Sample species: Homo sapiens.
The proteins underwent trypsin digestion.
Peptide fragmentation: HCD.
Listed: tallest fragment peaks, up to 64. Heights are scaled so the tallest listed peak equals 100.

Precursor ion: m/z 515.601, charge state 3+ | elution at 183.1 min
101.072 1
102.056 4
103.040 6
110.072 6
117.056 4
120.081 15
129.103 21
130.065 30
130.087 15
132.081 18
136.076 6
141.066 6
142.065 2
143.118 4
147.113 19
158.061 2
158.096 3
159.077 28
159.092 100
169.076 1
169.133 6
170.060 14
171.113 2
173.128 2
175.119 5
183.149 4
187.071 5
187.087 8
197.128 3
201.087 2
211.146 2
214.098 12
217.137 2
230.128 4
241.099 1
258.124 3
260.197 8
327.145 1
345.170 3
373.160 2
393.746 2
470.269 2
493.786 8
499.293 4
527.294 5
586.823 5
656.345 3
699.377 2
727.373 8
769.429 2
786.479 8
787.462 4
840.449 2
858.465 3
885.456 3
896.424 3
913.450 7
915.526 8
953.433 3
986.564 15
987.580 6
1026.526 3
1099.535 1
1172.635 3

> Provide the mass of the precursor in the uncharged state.
1543.781 Da [(m/z − 1.00728) × 3].

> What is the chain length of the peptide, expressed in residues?
Its length is 12 residues.

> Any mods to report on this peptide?
None to report.

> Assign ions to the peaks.
147.113,y1 +K
260.197,y2 +I
786.479,y6
393.746,y6 2+
915.526,y7 +E
986.564,y8 +A
493.786,y8 2+
1172.635,y9 +W
586.823,y9 2+
187.071,b2 +DA
129.103,y1-H2O
130.087,y1-NH3
499.293,y4-H2O
159.077,a2
201.087,int. AE
230.128,int. AW-CO
258.124,int. AW
470.269,int. AEIR
527.294,int. EIRQ
101.072,immonium Q
102.056,immonium E
159.092,immonium W

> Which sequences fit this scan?
DAWWAEIRQEIK 99%